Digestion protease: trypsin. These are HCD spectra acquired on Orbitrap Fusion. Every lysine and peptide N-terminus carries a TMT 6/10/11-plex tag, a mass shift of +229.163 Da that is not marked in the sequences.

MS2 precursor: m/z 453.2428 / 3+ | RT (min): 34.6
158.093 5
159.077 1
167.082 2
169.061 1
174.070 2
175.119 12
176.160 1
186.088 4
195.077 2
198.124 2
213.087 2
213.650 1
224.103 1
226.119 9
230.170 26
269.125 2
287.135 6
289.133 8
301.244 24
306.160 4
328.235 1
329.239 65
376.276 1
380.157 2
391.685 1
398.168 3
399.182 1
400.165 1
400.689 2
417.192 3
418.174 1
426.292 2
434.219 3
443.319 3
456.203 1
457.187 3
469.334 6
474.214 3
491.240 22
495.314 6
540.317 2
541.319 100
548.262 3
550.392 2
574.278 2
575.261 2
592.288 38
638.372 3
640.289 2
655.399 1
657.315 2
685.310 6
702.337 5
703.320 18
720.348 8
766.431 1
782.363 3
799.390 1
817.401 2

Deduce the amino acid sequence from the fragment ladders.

Taking the precursor at m/z 453.2428 with its charge of 3+, we get a neutral mass of 1356.707 Da.

y series, C-terminal end first, starting from the mass of water plus a proton (19.018):
y1 175.119: +156.101 = R
y2 306.160: +131.041 = M
y3 434.219: +128.059 = Q
y4 491.240: +57.021 = G
y5 592.288: +101.048 = T
y6 720.348: +128.060 = Q
y7 817.401: +97.053 = P
Final y -> MH+: 540.31 = a gap, left open

Beginning at a proton (1.007), read the b ions from the N-terminus:
b1 329.239: +328.232 = V with the terminal +229.16
b2 426.292: +97.053 = P
b3 541.319: +115.027 = D
b4 638.372: +97.053 = P
b5 766.431: +128.059 = Q

The spectrum is assigned to VPDPQTGQMR, calculated mass 1356.702 Da.

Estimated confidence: confident, 99%
Assigned peaks: y1-NH3+ 158.093, internal-TG 159.077, y1+ 175.119, internal-GQ 186.088, internal-PQ-CO 198.124, internal-PD 213.087, internal-PQ 226.119, intact tag 230.170, internal-QTG-H2O 269.125, internal-QTG 287.135, y2-NH3+ 289.133, a1+ 301.244, y2+ 306.160, b1+ 329.239, y7-NH3++ 400.689, y3-NH3+ 417.192, internal-TGQM 418.174, b2+ 426.292, y3+ 434.219, y4-NH3+ 474.214, y4+ 491.240, b3+ 541.319, y5-H2O+ 574.278, y5-NH3+ 575.261, y5+ 592.288, b4+ 638.372, y6-H2O+ 702.337, y6-NH3+ 703.320, y6+ 720.348, b5+ 766.431, y7-H2O+ 799.390, y7+ 817.401